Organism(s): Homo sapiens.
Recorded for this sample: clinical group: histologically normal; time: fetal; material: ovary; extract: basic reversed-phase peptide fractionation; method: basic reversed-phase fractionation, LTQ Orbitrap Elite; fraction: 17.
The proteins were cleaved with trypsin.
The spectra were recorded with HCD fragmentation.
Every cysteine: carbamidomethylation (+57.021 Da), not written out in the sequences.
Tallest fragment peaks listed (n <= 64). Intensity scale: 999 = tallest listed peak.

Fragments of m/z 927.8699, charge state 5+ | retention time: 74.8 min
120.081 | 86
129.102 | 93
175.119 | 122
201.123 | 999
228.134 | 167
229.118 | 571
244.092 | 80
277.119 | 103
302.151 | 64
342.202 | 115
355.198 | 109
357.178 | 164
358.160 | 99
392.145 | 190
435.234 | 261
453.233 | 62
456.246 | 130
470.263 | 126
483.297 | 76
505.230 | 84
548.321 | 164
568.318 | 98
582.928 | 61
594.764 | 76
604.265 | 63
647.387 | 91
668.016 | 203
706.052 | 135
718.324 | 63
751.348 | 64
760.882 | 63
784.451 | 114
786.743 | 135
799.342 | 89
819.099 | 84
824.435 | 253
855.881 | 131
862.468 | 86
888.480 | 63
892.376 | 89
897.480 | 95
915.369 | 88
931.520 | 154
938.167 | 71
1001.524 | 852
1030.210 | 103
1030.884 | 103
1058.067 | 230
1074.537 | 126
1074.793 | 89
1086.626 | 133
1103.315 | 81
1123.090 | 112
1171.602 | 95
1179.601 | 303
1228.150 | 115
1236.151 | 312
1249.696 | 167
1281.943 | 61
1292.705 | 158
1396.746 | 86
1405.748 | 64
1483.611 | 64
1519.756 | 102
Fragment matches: y(1) 175.119, y(3) 435.234, y(4) 548.321, y(5) 647.387, y(6) 784.451, y(7) 931.520, y(12) 1519.756, y(13)++ 824.435, y(14)++ 888.480, y(16)++ 1001.524, y(16)+++ 668.016, y(17)++ 1058.067, y(19)++ 1179.601, y(19)+++ 786.743, y(20)++ 1236.151, y(21)++ 1292.705, y(23)+++ 938.167, y(25)+++ 1030.210, b(2) 229.118, b(3) 342.202, b(4) 456.246, a(2) 201.123, int(LN) 228.134, int(NE) 244.092, int(FE) 277.119, int(PEK) 355.198, int(LNE) 357.178, int(EDL) 358.160, int(FED) 392.145, int(LLNE) 470.263, int(PEKK) 483.297, int(LFED) 505.230, immonium F 120.081
Candidate peptides:
#1 DILNTVADRCEM(ox)LFEDLLLNEIPEKKDSEKEFHVLPYR (confidence 0.99)
Mods: oxidation on M12; Chemical formula: C205H324N52O66S2; Calculated monoisotopic mass: 4634.3037 Da; Error: +2.0 ppm; Matched intensity: 71%; Organism: Homo sapiens; Precursor neutral mass: 4634.313 Da; Residues the ladder does not order: D1-I2, T5-L13, F14-E15, D16-L17, N20-E21, P23-E24, D27-E31, P36-Y37